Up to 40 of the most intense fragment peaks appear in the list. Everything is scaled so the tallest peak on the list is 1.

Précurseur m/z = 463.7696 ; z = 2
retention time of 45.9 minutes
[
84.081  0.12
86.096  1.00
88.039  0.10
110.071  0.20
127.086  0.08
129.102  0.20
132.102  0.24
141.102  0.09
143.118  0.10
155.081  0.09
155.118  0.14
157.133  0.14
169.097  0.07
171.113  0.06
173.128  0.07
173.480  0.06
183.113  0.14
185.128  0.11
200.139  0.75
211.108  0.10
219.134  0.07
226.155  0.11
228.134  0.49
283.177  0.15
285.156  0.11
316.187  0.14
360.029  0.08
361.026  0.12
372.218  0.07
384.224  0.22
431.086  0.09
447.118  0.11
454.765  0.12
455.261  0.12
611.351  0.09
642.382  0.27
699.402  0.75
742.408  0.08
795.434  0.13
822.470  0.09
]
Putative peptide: NLGPKTPSL
Assignment confidence: very high
Modifications: none | Elemental formula: C41H71N11O13 | Calculated mass: 925.5233 Da | Intensity explained: 73% | Cleavages seen: 5 of 8 | Protein's organism: Homo sapiens | Observed mass: 925.525 Da
Peak labels:
86.10 immonium L/I
699.40 y7
200.14 a2
228.13 b2
642.38 y6
132.10 y1
384.22 int(GPKT)
283.18 int(GPK)
316.19 y3
795.43 b8
84.08 immonium K-17
455.26 precursor-17^2+
454.77 precursor-18^2+
285.16 b3
226.16 int(PK)
143.12 int(LG-28)
211.11 b2-17
155.08 int(GP)
611.35 b6
127.09 int(GP-28)
219.13 y2
171.11 int(LG)

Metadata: Sample: Homo sapiens. Conditions of this sample: run type: fraction series; strain: SK-N-MC expressing HLA-A*02:01; material: cells; health: Ewing sarcoma; treatment: interferon gamma; dose: 100 IU/mL; time: 24 h; extract: HLA class I peptides (bb7.2 immunoprecipitation); fraction: 6. The peptides were not produced by a protease digestion step. Fragmentation: HCD; instrument: Orbitrap Fusion.